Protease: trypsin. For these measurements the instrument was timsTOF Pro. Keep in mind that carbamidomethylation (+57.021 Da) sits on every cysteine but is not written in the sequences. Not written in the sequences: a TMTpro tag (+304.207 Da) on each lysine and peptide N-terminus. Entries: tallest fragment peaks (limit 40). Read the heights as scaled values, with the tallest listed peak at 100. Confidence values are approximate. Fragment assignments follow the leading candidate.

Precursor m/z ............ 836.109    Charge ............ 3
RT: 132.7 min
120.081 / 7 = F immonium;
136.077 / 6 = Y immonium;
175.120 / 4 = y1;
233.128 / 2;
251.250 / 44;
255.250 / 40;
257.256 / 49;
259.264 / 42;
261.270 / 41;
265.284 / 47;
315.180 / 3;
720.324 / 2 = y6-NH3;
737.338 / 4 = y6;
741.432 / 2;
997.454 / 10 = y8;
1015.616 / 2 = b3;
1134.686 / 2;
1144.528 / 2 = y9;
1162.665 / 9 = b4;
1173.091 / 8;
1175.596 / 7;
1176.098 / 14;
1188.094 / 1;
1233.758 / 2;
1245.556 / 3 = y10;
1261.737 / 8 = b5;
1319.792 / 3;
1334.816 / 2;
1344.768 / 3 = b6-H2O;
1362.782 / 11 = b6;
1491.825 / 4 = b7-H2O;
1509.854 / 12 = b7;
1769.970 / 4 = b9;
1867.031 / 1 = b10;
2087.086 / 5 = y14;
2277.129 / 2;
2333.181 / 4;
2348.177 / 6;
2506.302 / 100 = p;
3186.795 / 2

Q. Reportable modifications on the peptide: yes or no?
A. None to report.

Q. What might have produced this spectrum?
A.
* DKYFVTFPYPYMNGR | 0.99

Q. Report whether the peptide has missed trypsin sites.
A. 1: after K2.